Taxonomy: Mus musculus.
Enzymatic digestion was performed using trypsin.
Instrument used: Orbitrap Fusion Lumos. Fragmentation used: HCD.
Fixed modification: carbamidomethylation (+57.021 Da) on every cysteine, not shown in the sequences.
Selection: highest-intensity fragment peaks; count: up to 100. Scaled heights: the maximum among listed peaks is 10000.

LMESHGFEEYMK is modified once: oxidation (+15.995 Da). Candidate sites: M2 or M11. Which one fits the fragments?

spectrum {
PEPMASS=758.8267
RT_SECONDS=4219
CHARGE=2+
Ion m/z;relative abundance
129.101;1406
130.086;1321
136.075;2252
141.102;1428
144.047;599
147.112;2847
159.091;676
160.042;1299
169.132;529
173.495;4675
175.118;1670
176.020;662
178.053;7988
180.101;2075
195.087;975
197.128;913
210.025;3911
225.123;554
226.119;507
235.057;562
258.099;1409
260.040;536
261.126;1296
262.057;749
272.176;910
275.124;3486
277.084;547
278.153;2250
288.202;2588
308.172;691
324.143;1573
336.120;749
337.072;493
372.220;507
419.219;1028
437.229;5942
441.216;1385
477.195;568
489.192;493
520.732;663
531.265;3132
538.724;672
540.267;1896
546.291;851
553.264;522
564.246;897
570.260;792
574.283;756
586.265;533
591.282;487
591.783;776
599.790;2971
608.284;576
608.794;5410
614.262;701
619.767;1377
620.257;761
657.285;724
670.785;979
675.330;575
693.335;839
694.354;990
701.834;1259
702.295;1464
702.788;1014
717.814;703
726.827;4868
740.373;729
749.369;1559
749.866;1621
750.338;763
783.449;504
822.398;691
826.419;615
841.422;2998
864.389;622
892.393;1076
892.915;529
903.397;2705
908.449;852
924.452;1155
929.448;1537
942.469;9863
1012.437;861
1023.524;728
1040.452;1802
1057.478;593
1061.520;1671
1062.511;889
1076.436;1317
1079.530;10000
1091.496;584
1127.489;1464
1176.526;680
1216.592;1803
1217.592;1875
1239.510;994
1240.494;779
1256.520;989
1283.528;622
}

The modification is located at M2, i.e. LM(ox)ESHGFEEYMK. Localization to M2 is in line with y2 at 278.153, y7 at 903.397 and y8 at 1040.452; localization to M11 is not.

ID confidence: 99%
Annotation:
prec-CH4SO^2 726.827
y1 147.112
y7 903.397
Y immonium 136.075
y2 278.153
y8 1040.452
y11^2 702.295
y9 1127.489
y1-H2O 129.101
y3 441.216
y10-H2O^2 619.767
y1-NH3 130.086
b9 1076.436
b2 261.126
b10 1239.510
y10 1256.520
b2-CH4SO 197.128
y9^2 564.246
b9-CH4SO 1012.437
y4 570.260
b10^2 620.257
b5 614.262
b9^2 538.724
y8^2 520.732
b4 477.195
a5 586.265